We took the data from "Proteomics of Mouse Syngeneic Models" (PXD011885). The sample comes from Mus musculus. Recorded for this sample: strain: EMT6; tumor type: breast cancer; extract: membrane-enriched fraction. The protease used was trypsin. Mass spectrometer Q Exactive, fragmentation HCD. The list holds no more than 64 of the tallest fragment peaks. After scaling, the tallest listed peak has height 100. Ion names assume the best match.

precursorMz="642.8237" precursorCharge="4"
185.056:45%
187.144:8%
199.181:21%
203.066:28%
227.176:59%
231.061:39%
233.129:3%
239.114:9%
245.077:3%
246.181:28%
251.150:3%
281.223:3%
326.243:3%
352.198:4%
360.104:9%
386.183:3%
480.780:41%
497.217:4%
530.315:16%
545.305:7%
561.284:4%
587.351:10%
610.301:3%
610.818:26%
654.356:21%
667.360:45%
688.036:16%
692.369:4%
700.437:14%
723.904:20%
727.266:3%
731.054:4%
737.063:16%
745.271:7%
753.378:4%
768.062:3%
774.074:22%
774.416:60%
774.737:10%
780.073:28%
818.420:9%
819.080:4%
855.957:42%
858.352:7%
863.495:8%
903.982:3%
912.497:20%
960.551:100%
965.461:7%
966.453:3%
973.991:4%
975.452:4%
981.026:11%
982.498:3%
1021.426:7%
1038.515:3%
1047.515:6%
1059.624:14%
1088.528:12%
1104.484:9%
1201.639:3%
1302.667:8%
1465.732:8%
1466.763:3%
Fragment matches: 246.181: y(2), 753.378: y(6), 965.461: y(8), 561.284: y(9)(2+), 610.818: y(10)(2+), 667.360: y(11)(2+), 723.904: y(12)(2+), 774.416: y(13)(2+), 855.957: y(14)(2+), 912.497: y(15)(2+), 981.026: y(16)(2+), 654.356: y(16)(3+), 688.036: y(17)(3+), 737.063: y(18)(3+), 780.073: y(19)(3+), 818.420: y(20)(3+), 231.061: b(2), 360.104: b(3), 745.271: b(6), 1021.426: b(8), 903.982: y(15)-NH3(2+), 727.266: b(6)-H2O, 1088.528: b(18)-H2O(2+), 203.066: a(2), 199.181: int LI-CO, 227.176: int LI, 239.114: int TH, 245.077: int DE, 251.150: int HL, 326.243: int LIV, 352.198: int THL, 386.183: int FTH
Peptide matches:
- DDEFTHLYTLIVRPDNTYEVK (99%)
Chemical formula: C116H174N28O38 | Bond coverage: 15 of 20 | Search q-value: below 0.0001 | Species: Mus musculus | Order not fixed by the main ion series: P14-D15, N16-E19, V20-K21